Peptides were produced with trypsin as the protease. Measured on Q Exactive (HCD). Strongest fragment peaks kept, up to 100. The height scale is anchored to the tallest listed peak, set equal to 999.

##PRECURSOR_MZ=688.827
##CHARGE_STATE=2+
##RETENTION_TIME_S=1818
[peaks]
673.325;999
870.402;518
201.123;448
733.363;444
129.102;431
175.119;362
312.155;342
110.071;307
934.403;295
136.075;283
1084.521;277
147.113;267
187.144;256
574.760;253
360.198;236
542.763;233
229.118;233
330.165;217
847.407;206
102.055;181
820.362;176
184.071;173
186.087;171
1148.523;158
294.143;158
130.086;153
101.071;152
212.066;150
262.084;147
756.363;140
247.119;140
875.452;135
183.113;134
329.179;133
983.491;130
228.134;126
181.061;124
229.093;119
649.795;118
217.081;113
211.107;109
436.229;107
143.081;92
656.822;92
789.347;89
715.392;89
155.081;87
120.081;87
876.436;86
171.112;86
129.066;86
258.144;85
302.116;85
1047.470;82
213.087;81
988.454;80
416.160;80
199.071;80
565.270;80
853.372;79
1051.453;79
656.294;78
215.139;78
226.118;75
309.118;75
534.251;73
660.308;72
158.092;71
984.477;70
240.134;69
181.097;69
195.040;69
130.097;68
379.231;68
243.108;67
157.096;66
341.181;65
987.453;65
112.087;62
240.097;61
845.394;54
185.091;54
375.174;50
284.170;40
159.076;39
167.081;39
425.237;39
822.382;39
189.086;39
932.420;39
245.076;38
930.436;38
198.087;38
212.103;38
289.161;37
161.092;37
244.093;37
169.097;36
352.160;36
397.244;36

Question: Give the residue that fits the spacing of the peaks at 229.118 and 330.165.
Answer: The interval measures 101.047 and matches threonine (T), residue mass 101.048.

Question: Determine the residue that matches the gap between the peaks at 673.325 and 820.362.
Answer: With a residue mass of 147.035, methionine (M) with oxidation matches the gap of 147.037.

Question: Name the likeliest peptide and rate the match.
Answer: EVTINM(+15.99)PSEGQR (high, 99%)

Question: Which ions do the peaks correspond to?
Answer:
y6	673.325
b8-H2O	870.402
a2	201.123
y1	175.119
b3-H2O	312.155
y8	934.403
y3	360.198
b2	229.118
b3	330.165
a1	102.055
y7	820.362
y10	1148.523
Q immonium	101.071
y7-CH4SO	756.363
internal-TIN	329.179
y9-CH4SO	983.491
b2-H2O	211.107
prec-CH4SO++	656.822
y6-NH3	656.294
y1-NH3	158.092
R-NH3 immonium	112.087
b4-H2O	425.237